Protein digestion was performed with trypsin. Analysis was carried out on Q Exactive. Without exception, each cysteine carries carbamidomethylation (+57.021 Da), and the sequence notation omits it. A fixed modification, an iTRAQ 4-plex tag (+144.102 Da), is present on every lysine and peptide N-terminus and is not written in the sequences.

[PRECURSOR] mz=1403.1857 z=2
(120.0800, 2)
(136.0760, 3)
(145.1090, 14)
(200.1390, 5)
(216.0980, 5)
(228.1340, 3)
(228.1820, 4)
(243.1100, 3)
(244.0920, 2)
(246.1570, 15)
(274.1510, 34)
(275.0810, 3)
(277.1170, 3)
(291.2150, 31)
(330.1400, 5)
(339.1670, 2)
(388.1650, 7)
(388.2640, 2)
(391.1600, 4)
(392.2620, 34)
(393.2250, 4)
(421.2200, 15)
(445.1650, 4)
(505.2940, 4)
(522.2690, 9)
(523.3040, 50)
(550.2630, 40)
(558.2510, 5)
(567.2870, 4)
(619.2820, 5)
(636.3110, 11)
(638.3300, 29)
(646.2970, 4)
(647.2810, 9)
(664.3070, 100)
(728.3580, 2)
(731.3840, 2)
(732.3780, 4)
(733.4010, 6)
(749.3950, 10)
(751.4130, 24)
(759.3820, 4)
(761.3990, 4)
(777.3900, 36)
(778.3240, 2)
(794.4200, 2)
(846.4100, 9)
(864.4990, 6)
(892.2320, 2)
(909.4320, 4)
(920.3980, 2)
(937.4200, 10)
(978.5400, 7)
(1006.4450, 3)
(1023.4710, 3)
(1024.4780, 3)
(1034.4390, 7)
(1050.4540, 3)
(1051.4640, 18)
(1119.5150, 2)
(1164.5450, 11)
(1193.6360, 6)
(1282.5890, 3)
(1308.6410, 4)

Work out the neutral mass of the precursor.
(m/z − 1.00728) × 2 = 2804.357 Da.

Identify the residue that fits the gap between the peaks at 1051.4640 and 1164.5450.
The difference is 113.0810, which corresponds to leucine or isoleucine (L/I), residue mass 113.0841.

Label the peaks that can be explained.
| m/z | ion |
|---|---|
| 120.0800 | F immonium |
| 136.0760 | Y immonium |
| 145.1090 | tag ion |
| 200.1390 | int. NI-CO |
| 216.0980 | int. SQ |
| 228.1340 | int. NI |
| 243.1100 | int. QN |
| 244.0920 | int. EN |
| 246.1570 | a1 |
| 274.1510 | b1 |
| 275.0810 | int. CN |
| 277.1170 | int. FE |
| 291.2150 | y1 |
| 330.1400 | int. SQN |
| 388.1650 | int. NIC |
| 391.1600 | int. FEN |
| 392.2620 | y2 |
| 393.2250 | a2 |
| 421.2200 | b2 |
| 445.1650 | int. DSQN |
| 505.2940 | y3-H2O |
| 522.2690 | a3 |
| 523.3040 | y3 |
| 550.2630 | b3 |
| 636.3110 | a4 |
| 638.3300 | y4 |
| 646.2970 | b4-H2O |
| 647.2810 | b4-NH3 |
| 664.3070 | b4 |
| 733.4010 | y5-H2O |
| 749.3950 | a5 |
| 751.4130 | y5 |
| 759.3820 | b5-H2O |
| 777.3900 | b5 |
| 864.4990 | y6 |
| 909.4320 | a6 |
| 920.3980 | b6-NH3 |
| 937.4200 | b6 |
| 978.5400 | y7 |
| 1023.4710 | a7 |
| 1024.4780 | a7 isotope |
| 1034.4390 | b7-NH3 |
| 1051.4640 | b7 |
| 1164.5450 | b8 |
| 1193.6360 | y9 |

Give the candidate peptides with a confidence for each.
EFENICNLYGLDSQNIIDMTK, very strong